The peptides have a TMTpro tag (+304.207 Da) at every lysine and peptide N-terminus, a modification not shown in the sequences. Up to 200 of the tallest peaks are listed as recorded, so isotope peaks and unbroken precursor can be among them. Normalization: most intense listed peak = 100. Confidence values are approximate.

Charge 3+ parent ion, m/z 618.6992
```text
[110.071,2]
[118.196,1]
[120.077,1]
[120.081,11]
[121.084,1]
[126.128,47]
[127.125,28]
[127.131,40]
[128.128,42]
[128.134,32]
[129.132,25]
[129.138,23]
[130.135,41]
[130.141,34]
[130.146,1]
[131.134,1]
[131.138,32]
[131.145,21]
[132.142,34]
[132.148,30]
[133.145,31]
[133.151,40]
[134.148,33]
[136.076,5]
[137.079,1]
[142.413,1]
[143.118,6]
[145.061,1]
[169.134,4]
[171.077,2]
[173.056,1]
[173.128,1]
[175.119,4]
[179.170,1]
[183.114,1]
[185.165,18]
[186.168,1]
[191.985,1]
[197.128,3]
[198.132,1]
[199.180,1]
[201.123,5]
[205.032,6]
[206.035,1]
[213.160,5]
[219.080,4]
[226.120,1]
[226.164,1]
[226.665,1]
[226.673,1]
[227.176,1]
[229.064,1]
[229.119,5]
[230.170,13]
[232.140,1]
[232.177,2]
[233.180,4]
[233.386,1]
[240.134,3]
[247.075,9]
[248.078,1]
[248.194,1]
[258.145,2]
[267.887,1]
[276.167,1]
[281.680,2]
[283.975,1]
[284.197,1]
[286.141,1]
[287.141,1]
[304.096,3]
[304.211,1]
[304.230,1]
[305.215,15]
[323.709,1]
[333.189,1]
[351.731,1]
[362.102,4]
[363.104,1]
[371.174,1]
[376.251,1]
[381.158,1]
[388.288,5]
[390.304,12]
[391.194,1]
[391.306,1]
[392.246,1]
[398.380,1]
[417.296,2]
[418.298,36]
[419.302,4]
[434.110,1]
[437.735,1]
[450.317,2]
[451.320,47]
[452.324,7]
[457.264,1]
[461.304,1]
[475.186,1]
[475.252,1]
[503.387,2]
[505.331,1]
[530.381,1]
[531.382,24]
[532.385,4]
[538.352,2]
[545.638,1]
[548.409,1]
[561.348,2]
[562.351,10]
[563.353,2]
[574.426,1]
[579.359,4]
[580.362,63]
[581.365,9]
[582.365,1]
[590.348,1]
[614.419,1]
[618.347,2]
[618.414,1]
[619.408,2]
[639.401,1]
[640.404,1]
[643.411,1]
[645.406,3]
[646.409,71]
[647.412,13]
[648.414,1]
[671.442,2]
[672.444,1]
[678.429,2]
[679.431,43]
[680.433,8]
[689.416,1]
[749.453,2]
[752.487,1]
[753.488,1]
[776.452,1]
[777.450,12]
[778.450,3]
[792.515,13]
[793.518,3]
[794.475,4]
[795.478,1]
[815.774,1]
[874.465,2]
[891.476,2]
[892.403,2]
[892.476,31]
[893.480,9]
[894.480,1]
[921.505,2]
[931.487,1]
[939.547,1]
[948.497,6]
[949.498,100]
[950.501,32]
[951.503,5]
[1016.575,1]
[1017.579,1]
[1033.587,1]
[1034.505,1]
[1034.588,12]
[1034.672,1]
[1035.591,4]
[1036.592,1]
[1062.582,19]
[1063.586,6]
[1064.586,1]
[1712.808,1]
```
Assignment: LLDMDGIIVEK (99%)
PTMs: only the fixed ones
Elemental formula: C71[13C]14H146N14[15N]4O24S
Mass error: -3.9 ppm
Matched intensity: 88%
Protein: Eukaryotic translation initiation factor 3 subunit A (EIF3A, Q14152)
Protein's organism: Homo sapiens
Observed mass: 1853.076 Da
Stretches of unproven order: none
Peak assignments:
y1: 451.320
y1^2: 226.164
y2: 580.362
y3: 679.431
y4: 792.515
b1: 418.298
b2: 531.382
b3: 646.409
b4: 777.450
b5: 892.476
b6: 949.498
b7: 1062.582
y2-H2O: 562.351
y2-H2O^2: 281.680
b5-H2O: 874.465
b6-H2O: 931.487
a1: 390.304
a2: 503.387
a4: 749.453
a6: 921.505
a7: 1034.588
internal-DG-CO: 145.061
internal-DG: 173.056
internal-IV-CO: 185.165
internal-II-CO: 199.180
internal-LD-CO: 201.123
internal-IV: 213.160
internal-DM-CO: 219.080
internal-II: 227.176
internal-LD: 229.119
internal-DM: 247.075
internal-GII: 284.197
internal-DGI: 286.141
internal-MDG: 304.096
internal-DMD: 362.102
internal-LDMD: 475.186
cleaved tag: 305.215
reporter ion: 126.128
reporter ion: 127.125
reporter ion: 127.131
reporter ion: 128.128
reporter ion: 128.134
reporter ion: 129.132
reporter ion: 129.138
reporter ion: 130.135
reporter ion: 130.141
reporter ion: 130.146
reporter ion: 131.134
reporter ion: 131.138
reporter ion: 131.145
reporter ion: 132.142
reporter ion: 132.148
reporter ion: 133.145
reporter ion: 133.151
reporter ion: 134.148
internal-IV-CO+i: 186.168
internal-DM+i: 248.078
internal-DMD+i: 363.104
a1+i: 391.306
b1+i: 419.302
y1+i: 452.324
b2+i: 532.385
y2-H2O+i: 563.353
y2+i: 581.365
y2+2i: 582.365
b3+i: 647.412
b3+2i: 648.414
y3+i: 680.433
b4+i: 778.450
y4+i: 793.518
b5+i: 893.480
b5+2i: 894.480
b6+i: 950.501
b6+2i: 951.503
a7+i: 1035.591
a7+2i: 1036.592
b7+i: 1063.586
b7+2i: 1064.586

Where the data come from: The specimen is from Homo sapiens. Sample details: strain: LNCaP; material: nuclear lysate. Protein cleavage by trypsin. Which instrument and fragmentation? Orbitrap Exploris 480 and HCD.